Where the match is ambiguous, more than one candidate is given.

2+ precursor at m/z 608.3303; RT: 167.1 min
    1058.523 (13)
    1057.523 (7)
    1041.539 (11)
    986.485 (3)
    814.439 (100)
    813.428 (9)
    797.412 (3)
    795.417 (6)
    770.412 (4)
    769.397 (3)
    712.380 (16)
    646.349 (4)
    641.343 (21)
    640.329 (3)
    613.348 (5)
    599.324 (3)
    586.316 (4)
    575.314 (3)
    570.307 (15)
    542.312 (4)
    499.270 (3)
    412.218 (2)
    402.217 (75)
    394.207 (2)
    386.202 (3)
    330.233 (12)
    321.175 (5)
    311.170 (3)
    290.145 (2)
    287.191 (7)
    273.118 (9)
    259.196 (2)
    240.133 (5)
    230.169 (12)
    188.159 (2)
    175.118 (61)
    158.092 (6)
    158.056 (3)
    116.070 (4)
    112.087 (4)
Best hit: (+229.16)-GDPAAATLDR
Probability: 0.99
Alternative assignments: none
Modified residues: a TMT 6/10/11-plex tag on the N-terminus | Formula: C48[13C]4H87N14[15N]O18 | Error: +0.2 ppm | Matched intensity: 86% | Backbone bonds with an ion: 9 of 9 | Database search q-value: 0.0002 | From protein: Uncharacterized protein (CHLRE_16g650450v5, A0A2K3CSS5) | Precursor neutral mass: 1214.646 Da | Stretches of unproven order: none
Peak assignments: 112.087 -> immonium R-17; 158.092 -> y1-17; 175.118 -> y1; 230.169 -> whole tag; 240.133 -> internal PAA; 259.196 -> a1; 273.118 -> y2-17; 287.191 -> b1; 290.145 -> y2; 311.170 -> internal PAAA; 386.202 -> y3-17; 402.217 -> b2; 412.218 -> internal PAAAT; 499.270 -> b3; 542.312 -> a4; 570.307 -> b4; 575.314 -> y5; 599.324 -> prec-18^2; 613.348 -> a5; 641.343 -> b5; 646.349 -> y6; 712.380 -> b6; 795.417 -> b7-18; 797.412 -> y8-17; 813.428 -> b7; 814.439 -> y8; 1041.539 -> b9

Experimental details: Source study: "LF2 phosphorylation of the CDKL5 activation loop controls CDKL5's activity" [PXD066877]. Species sampled: Chlamydomonas reinhardtii. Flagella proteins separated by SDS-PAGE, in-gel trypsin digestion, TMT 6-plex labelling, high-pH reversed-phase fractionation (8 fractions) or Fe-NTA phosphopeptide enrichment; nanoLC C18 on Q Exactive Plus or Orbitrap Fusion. Recorded for this sample: method: TMT 6-plex, Q Exactive Plus. Digestion enzyme: trypsin. Method used for fragmentation: HCD.